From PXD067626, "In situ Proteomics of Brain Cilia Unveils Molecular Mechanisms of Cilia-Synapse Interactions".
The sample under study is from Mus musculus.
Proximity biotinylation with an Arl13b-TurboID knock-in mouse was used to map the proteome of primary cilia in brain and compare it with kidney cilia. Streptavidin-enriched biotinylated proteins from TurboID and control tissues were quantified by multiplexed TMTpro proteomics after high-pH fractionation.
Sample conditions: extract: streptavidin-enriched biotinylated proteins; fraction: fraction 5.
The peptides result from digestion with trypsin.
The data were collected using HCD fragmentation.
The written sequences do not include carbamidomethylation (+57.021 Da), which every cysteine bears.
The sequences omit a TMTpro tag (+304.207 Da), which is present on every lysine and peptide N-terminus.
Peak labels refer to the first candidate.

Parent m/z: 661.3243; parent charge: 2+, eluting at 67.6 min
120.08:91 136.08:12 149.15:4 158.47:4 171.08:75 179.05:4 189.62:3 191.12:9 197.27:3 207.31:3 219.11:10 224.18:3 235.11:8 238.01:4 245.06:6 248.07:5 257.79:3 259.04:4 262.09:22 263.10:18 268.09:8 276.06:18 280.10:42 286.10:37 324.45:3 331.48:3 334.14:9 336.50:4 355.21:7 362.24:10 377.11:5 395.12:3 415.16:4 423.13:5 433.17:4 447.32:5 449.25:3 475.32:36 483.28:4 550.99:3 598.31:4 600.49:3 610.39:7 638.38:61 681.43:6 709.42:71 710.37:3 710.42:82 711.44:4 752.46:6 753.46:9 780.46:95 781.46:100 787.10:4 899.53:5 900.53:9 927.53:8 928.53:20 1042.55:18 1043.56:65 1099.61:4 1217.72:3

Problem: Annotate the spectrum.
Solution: y2 +CT = 280.10, y3 +D = 395.12, b1 +G = 362.24, b2 +L = 475.32, b3 +Y = 638.38, b4 +A = 709.42, b5 +A = 780.46, b6 +F = 927.53, b7 +D = 1042.55, y2-H2O = 262.09, y3-H2O = 377.11, a2 = 447.32, a3 = 610.39, a4 = 681.43, a5 = 752.46, a6 = 899.53, internal AF-CO = 191.12, internal AF = 219.11, internal YA = 235.11, internal DC-CO = 248.07, internal FD = 263.10, internal DC = 276.06, internal AFD = 334.14, internal FDC = 423.13, imm F = 120.08, imm Y = 136.08

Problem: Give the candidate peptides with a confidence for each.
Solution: GLYAAFDCT
Est. probability: 0.99